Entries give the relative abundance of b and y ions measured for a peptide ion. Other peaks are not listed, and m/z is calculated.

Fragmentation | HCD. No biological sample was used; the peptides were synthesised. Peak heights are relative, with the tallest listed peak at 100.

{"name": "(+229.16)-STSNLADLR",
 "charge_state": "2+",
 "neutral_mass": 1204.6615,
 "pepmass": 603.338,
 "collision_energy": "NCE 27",
 "ms2": [[288.203,100.0,"y2"],[918.473,51.0,"b7"],[175.119,6.0,"y1"],[619.325,3.0,"b4"],[803.446,3.0,"b6"],[317.202,2.0,"b1"],[732.409,2.0,"b5"],[1031.557,1.0,"b8"]]}

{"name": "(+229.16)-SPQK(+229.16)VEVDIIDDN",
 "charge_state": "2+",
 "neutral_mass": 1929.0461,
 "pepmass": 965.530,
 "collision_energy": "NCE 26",
 "ms2": [[899.504,100.0,"b12^2"],[841.990,90.0,"b11^2"],[671.393,81.0,"b8^2"],[784.477,79.0,"b10^2"],[727.935,57.0,"b9^2"],[613.879,24.0,"b7^2"],[317.202,17.0,"b1"],[564.345,17.0,"b6^2"],[476.199,6.0,"y4"],[807.433,6.0,"y12^2"],[998.640,6.0,"b5"],[363.115,4.0,"y3"],[589.283,3.0,"y5"],[704.310,3.0,"y6"],[1127.682,3.0,"b6"],[1226.751,3.0,"b7"],[248.088,2.0,"y2"],[542.314,2.0,"b3"],[803.378,2.0,"y7"],[1341.778,2.0,"b8"],[1454.862,2.0,"b9"],[133.061,1.0,"y1"],[1613.858,1.0,"y12"]]}

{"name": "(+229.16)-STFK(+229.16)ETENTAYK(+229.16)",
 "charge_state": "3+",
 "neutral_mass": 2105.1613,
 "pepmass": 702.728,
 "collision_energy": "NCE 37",
 "ms2": [[376.276,100.0,"y1"],[539.339,95.0,"y2"],[641.358,79.0,"b7^2"],[526.313,78.0,"b5^2"],[698.380,76.0,"b8^2"],[610.376,73.0,"y3"],[784.422,73.0,"b10^2"],[748.904,59.0,"b9^2"],[825.467,57.0,"y5"],[711.424,39.0,"y4"],[895.490,39.0,"y11^2"],[576.837,38.0,"b6^2"],[954.509,37.0,"y6"],[317.202,36.0,"b1"],[865.954,31.0,"b11^2"],[461.792,27.0,"b4^2"],[1055.557,27.0,"y7"],[771.432,24.0,"y9^2"],[565.318,19.0,"b3"],[418.250,18.0,"b2"],[1184.600,15.0,"y8"],[844.967,10.0,"y10^2"],[1051.619,10.0,"b5"]]}

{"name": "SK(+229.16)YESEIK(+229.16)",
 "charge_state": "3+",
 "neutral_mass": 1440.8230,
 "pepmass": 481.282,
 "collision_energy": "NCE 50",
 "ms2": [[445.297,100.0,"b2"],[376.276,91.0,"y1"],[489.360,34.0,"y2"],[608.361,11.0,"b3"],[705.434,8.0,"y4"],[618.402,5.0,"y3"],[737.403,4.0,"b4"],[824.435,1.0,"b5"]]}

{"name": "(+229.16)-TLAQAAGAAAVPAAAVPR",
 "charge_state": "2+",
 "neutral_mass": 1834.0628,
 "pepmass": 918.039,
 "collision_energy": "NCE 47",
 "ms2": [[331.218,100.0,"b1"],[444.302,59.0,"b2"],[515.339,46.0,"b3"],[272.172,44.0,"y2"],[643.398,36.0,"b4"],[175.119,28.0,"y1"],[714.435,17.0,"b5"],[681.404,12.0,"y7"],[842.493,12.0,"b7"],[913.530,10.0,"b8"],[984.568,9.0,"b9"],[785.472,8.0,"b6"],[371.240,5.0,"y3"],[442.277,5.0,"y4"],[513.314,4.0,"y5"],[1050.605,4.0,"y12"],[1055.605,4.0,"b10"],[1121.643,4.0,"y13"],[1192.680,3.0,"y14"],[584.352,2.0,"y6"],[780.473,2.0,"y8"],[851.510,2.0,"y9"],[922.547,2.0,"y10"],[993.584,2.0,"y11"],[1320.738,1.0,"y15"],[1391.775,1.0,"y16"]]}